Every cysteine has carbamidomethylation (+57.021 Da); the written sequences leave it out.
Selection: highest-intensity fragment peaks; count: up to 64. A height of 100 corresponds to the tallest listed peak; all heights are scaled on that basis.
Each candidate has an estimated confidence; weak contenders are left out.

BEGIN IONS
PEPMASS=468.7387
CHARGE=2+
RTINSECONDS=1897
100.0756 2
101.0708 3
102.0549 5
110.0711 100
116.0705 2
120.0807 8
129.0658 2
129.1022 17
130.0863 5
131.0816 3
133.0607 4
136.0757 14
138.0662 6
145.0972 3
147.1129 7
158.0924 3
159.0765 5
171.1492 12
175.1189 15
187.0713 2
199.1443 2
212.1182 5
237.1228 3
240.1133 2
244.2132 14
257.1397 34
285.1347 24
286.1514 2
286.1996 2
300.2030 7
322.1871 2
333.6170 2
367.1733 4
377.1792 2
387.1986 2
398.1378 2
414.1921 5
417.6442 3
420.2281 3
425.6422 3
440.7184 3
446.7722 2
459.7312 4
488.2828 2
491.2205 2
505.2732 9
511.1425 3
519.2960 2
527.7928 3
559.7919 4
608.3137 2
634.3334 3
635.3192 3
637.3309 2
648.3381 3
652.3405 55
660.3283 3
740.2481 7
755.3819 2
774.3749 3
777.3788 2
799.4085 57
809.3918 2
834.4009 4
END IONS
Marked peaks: 101.0708 imm. Q; 110.0711 imm. H; 120.0807 imm. F; 158.0924 y1-NH3+; 175.1189 y1+; 257.1397 a2+; 285.1347 b2+; 286.1514 y2-NH3+; 387.1986 y3-NH3+; 414.1921 b3-H2O+; 459.7312 parent-H2O++; 505.2732 y4+; 634.3334 y5-H2O+; 635.3192 y5-NH3+; 652.3405 y5+; 799.4085 y6+
Call: HFFTTQR [0.99]
Mods: none | Formula: C43H61N13O11 | Monoisotopic mass: 935.4613 Da | Precursor mass error: +1.6 ppm | Share of listed intensity explained: 63% | Cleavages seen: 4 of 6 | From protein: J domain-containing protein (EHI_200560, C4M3X2) | Protein's organism: Entamoeba histolytica | Neutral mass: 935.463 Da | Order not fixed by the main ion series: T4-Q6

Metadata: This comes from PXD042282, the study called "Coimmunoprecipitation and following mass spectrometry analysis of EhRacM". Material from Entamoeba histolytica HM-1:IMSS was analysed. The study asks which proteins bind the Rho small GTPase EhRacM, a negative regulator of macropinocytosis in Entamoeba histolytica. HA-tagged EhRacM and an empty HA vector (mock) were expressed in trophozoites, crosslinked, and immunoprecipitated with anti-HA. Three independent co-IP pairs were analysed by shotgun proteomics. Sample conditions: strain: HM-1:IMSS; material: trophozoites; genotype: empty vector (pEhEx-HA mock); treatment: DSP crosslinking; medium: BIS medium; extract: anti-HA co-immunoprecipitation eluate. Protein cleavage by trypsin. Run on Orbitrap Fusion Lumos.